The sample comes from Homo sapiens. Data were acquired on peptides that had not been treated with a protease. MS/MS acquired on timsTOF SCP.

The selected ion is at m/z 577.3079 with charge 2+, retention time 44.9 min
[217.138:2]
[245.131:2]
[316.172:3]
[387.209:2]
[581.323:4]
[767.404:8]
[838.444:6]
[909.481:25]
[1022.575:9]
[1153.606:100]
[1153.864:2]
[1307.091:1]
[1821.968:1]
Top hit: MLAAWFRMK - near certain
Modifications: none
Calculated mass: 1152.5936 Da
Precursor mass error: +6.6 ppm
Intensity explained: 98%
Bonds covered: 5 of 8
Protein: Lysosomal Pro-X carboxypeptidase (PRCP, P42785)
Protein's organism: Homo sapiens
Precursor neutral mass: 1152.601 Da
Ions assigned: a2 at 217.138, b2 at 245.131, b3 at 316.172, b4 at 387.209, y4 at 581.323, y5 at 767.404, y6 at 838.444, y7 at 909.481, y8 at 1022.575, precursor at 1153.606